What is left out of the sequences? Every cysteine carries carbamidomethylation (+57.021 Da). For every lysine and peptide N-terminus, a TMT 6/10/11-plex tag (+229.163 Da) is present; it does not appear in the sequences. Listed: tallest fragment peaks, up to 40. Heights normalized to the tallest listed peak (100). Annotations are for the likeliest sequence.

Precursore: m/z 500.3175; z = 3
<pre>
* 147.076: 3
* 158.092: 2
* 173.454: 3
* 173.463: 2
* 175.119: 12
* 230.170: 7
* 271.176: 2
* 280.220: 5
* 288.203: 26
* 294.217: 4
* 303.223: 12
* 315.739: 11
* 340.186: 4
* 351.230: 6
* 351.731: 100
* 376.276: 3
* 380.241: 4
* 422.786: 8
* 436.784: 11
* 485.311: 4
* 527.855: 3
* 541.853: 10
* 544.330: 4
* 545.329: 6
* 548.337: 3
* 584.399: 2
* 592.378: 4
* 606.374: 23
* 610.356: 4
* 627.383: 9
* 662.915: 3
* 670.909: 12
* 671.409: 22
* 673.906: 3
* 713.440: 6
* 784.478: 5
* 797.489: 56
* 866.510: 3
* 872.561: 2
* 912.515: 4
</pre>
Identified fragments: y1+ = 175.119; y2+ = 288.203; y5+ = 627.383; y7+ = 797.489; y8+ = 912.515; b1++ = 294.217; b2++ = 351.731; b3++ = 380.241; b4+ = 872.561; b4++ = 436.784; b5++ = 485.311; b6++ = 541.853; b7++ = 606.374; b8++ = 662.915; y1-NH3+ = 158.092; y2-NH3+ = 271.176; y5-NH3+ = 610.356; internal PLE = 340.186; intact tag = 230.170
Best match: KN[Deamidated]GIPLELR - 0.99
Calculated mass: 1497.9285 Da; Error: +1.5 ppm; Bond coverage: 8 of 8; Measured neutral mass: 1497.931 Da

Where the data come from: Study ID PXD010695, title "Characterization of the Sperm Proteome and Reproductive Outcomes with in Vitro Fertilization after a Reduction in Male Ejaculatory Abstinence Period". The sample was obtained from Homo sapiens. Experimental condition: material: sperm from semen; clinical group: normal. Digestion protease: trypsin. MS2 spectra: HCD, acquired on Orbitrap Fusion.